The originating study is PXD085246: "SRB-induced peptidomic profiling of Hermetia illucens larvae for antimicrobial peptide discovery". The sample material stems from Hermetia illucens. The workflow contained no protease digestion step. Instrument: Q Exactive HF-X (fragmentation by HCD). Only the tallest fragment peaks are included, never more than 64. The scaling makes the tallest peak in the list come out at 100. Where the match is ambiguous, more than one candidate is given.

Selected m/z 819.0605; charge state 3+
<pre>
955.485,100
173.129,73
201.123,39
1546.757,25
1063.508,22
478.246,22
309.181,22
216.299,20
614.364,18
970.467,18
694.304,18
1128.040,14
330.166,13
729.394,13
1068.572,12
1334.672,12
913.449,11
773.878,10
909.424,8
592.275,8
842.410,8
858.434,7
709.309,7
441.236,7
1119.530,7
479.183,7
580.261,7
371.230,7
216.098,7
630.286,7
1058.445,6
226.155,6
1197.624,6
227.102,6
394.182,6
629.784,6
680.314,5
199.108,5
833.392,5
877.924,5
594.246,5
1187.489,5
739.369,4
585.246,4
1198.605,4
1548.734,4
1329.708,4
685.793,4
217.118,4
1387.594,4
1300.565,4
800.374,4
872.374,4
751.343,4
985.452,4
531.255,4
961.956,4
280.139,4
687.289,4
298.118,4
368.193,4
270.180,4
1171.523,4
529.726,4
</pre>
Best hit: SLEWNAAHPDHEIPEDQLRPT
Conf.: 99%
Lower-ranked matches: nothing close
PTMs: none
Monoisotopic mass: 2454.1564 Da
Intensity explained: 74%
From protein: Pupal cuticle protein Edg-78E (HERILL_LOCUS5468, A0A7R8UKP7)
Position in protein: 105-125
Species: Hermetia illucens
Fragment assignments:
173.129 a2
199.108 y2-H2O
201.123 b2
217.118 y2
227.102 PE internal
280.139 AAH internal
330.166 b3
394.182 NAAH internal
478.246 y8^2+
592.275 PDHEI internal
614.364 y5
629.784 b11^2+
630.286 b5
685.793 b12-NH3^2+
694.304 b12^2+
729.394 y6
773.878 y13^2+
842.410 y14^2+
858.434 y7
877.924 y15^2+
909.424 b8
913.449 y16^2+
955.485 y8
961.956 y17-NH3^2+
970.467 y17^2+
1063.508 y18^2+
1068.572 y9
1119.530 y19-NH3^2+
1128.040 y19^2+
1197.624 y10
1334.672 y11
1387.594 b12
1546.757 y13